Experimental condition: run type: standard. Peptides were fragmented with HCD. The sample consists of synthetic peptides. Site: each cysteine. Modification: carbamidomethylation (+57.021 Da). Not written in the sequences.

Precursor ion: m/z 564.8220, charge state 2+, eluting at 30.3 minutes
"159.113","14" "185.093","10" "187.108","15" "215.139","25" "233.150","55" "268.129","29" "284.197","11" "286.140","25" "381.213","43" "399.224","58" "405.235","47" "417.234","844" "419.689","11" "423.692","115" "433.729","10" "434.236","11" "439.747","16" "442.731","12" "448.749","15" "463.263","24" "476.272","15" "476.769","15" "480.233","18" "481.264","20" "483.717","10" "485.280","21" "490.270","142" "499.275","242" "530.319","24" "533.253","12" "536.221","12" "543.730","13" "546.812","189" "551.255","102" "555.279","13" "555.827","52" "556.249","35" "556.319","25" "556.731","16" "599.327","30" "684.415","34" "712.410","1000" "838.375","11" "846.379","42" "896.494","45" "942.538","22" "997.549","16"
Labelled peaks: y2 +TL 233.15, y4 +PS 417.23, y5 +I 530.32, y9 942.54, b2 +SV 187.11, b6 599.33, b7 +I 712.41, b8 2+ +P 405.24, b9 +S 896.49, b9 2+ 448.75, b10 +T 997.55, b10 2+ 499.28, y2-H2O 215.14, y4-H2O 399.22, y9-NH3 2+ 463.26, b9-H2O 2+ 439.75, b10-H2O 2+ 490.27, a2 159.11, a7 684.42, internal-PS 185.09, internal-PST-H2O 268.13, internal-PST 286.14
Call: SVARGQIPSTL [99%]
Chemical formula: C48H85N15O16
Calculated monoisotopic mass: 1127.6299 Da
Precursor mass error: -0.4 ppm
Explained intensity: 77%
Cleavages seen: 6 of 10